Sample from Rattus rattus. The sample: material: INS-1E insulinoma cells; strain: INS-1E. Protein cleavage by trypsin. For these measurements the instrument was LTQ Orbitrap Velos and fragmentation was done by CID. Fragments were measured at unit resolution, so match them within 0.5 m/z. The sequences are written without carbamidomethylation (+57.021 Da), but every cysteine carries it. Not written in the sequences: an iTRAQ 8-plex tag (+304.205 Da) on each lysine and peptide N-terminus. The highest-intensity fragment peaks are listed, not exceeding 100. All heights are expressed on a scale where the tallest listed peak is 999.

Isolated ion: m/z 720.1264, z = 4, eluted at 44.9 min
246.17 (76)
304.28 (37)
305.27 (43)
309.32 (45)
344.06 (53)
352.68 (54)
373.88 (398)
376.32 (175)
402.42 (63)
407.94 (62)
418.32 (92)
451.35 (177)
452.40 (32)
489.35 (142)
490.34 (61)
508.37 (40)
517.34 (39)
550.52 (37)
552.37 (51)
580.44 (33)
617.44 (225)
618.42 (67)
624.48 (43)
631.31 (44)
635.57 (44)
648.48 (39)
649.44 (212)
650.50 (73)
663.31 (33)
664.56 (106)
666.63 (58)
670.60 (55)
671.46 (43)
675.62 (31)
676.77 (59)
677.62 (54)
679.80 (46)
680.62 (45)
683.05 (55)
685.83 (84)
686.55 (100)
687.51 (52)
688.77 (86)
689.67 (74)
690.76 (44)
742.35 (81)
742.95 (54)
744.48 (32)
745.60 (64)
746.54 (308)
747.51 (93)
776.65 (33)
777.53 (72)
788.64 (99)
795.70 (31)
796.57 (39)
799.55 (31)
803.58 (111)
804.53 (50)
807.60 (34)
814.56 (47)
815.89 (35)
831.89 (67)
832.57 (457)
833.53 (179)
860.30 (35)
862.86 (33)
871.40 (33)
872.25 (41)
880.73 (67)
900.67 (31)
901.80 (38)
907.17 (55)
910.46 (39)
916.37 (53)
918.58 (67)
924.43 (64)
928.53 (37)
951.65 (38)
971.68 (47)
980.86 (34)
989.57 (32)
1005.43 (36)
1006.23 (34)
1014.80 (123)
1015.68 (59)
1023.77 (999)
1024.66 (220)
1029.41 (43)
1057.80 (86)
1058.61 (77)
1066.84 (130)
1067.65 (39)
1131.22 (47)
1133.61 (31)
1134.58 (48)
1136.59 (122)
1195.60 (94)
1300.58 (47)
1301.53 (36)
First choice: ALQSQPETQTLEEAEDGPPTK - 99%
PTMs: only the fixed ones
Monoisotopic mass: 2876.4865 Da
Share of listed intensity explained: 53%
Cleavages seen: 11 of 20
Precursor neutral mass: 2876.476 Da
Residues whose order the peaks leave open: S4-Q5, P6-L11, E12-E15
Fragment matches: 1023.77 y16^2 | 832.57 b5 | 373.88 y4^2 | 746.54 y4 | 617.44 b3 | 649.44 y3 | 833.53 b5 iso1 | 451.35 y1 | 376.32 b1 | 489.35 b2 | 1066.84 b17^2 | 1014.80 y16-H2O^2 | 803.58 y5 | 747.51 y4 iso1 | 688.77 y10^2 | 1057.80 b17-H2O^2 | 685.83 b10-H2O^2 | 650.50 y3 iso1 | 918.58 y6 | 618.42 b3 iso1 | 490.34 b2 iso1 | 552.37 y2 | 814.56 b5-H2O | 1131.22 y18^2 | 452.40 y1 iso1